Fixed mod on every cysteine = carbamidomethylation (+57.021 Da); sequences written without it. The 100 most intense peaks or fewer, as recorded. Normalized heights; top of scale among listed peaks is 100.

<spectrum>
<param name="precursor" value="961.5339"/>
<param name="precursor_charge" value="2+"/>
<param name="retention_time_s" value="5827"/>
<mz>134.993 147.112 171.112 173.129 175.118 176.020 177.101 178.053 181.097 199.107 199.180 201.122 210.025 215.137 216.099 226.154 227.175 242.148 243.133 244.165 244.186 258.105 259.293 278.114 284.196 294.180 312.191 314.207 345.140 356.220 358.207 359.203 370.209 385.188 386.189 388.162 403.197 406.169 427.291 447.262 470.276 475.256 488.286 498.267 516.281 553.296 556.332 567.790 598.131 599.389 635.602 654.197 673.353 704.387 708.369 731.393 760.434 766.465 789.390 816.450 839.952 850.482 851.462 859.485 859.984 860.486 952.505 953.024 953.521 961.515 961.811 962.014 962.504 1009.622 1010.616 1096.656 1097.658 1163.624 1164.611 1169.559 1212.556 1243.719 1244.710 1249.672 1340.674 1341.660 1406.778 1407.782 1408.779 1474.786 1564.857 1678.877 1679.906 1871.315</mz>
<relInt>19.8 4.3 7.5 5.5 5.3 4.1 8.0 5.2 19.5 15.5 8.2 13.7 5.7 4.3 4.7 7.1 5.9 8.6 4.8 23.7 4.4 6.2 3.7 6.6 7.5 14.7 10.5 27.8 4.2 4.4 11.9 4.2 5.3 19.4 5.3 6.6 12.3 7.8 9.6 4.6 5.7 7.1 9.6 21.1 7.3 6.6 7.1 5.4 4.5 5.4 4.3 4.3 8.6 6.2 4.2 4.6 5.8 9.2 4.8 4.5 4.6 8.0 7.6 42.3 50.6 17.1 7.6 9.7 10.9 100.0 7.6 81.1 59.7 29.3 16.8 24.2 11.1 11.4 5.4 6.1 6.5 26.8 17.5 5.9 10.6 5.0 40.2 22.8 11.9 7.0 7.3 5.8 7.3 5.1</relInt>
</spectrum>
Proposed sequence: GFPTIYFSPANKKLNPK, 0.99
Chemical formula: C92H140N22O23; Calculated monoisotopic mass: 1921.0462 Da; Precursor mass error: +3.7 ppm; Cleavages seen: 10 of 16; Protein: Protein disulfide-isomerase A3 (PDIA3, P30101); Residues: 449-465
Labelled peaks: 147.112 (y_1); 244.165 (y_2); 358.207 (y_3); 599.389 (y_5); 1009.622 (y_9); 1096.656 (y_10); 1243.719 (y_11); 1406.778 (y_12); 760.434 (y_13^2); 859.485 (y_15^2); 403.197 (b_4); 516.281 (b_5); 1564.857 (b_14); 1678.877 (b_15); 839.952 (b_15^2); 226.154 (y_2-18); 850.482 (y_15-18^2); 385.188 (b_4-18); 498.267 (b_5-18); 177.101 (a_2); 488.286 (a_5); 953.024 (precursor-17^2); 294.180 (internal PTI-18); 312.191 (internal PTI); 475.256 (internal PTIY); 386.189 (b_4-18 isotope); 859.984 (y_15^2 isotope); 860.486 (y_15^2 2nd isotope); 953.521 (precursor-17^2 isotope); 1097.658 (y_10 isotope); 1407.782 (y_12 isotope); 1408.779 (y_12 2nd isotope)

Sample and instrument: The study's record names Homo sapiens and Mus musculus. The peptides come from proteins digested with trypsin. The peptides were measured on Q Exactive.